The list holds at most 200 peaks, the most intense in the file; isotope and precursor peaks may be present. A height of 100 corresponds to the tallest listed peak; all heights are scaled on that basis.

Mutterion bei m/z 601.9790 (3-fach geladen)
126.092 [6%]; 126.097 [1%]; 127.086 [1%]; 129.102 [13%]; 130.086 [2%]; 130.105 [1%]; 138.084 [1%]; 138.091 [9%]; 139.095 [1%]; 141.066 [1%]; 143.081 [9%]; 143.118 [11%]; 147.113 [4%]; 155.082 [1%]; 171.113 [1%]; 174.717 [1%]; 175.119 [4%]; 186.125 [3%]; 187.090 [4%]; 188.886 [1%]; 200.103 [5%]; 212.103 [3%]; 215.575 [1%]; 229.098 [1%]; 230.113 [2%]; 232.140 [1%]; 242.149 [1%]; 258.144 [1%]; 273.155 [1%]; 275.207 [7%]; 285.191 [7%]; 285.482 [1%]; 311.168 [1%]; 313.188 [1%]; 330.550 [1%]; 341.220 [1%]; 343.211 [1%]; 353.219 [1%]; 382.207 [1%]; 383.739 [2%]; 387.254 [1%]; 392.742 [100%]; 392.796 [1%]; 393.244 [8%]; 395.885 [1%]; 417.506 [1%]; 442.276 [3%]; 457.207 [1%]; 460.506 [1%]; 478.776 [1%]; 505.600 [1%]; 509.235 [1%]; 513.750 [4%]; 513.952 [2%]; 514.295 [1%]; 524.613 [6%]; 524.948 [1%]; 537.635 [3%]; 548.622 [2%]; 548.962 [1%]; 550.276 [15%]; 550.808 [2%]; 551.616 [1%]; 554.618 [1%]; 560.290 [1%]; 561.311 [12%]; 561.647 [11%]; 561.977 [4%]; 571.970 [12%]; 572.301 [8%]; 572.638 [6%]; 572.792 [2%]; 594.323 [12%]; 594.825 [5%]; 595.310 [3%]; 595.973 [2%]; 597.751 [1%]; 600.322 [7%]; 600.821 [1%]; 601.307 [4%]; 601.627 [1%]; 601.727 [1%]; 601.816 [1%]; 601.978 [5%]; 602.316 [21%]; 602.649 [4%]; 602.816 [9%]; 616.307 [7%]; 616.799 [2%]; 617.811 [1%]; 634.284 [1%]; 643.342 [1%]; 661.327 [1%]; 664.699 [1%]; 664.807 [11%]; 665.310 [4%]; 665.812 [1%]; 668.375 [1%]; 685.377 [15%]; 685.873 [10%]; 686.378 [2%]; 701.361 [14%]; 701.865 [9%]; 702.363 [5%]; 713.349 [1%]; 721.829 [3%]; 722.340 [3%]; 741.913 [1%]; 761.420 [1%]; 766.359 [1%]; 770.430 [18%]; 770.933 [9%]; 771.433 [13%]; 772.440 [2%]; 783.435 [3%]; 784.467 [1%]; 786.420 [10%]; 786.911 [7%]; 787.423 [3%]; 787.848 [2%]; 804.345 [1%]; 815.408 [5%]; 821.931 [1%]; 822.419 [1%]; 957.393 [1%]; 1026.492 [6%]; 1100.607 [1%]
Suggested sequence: (cam)-LAFNPTFEGEVIPGQK
Confidence in the match: very low
Explained peaks: 770.430 -> y7 | 701.361 -> b6 | 771.433 -> y7 13C | 129.102 -> y1-H2O | 143.118 -> a1 | 138.091 -> y2(2+) | 600.322 -> b5 | 601.978 -> parent(3+) | 702.363 -> b6 13C | 147.113 -> y1 | 130.086 -> y1-NH3 | 595.973 -> parent-H2O(3+) | 772.440 -> y7 13C2 | 258.144 -> y2-NH3 | 171.113 -> b1 | 242.149 -> b2 | 130.105 -> y1-H2O 13C

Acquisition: The sample: method: data-dependent acquisition. For digestion, trypsin was used. Peptide fragmentation: HCD.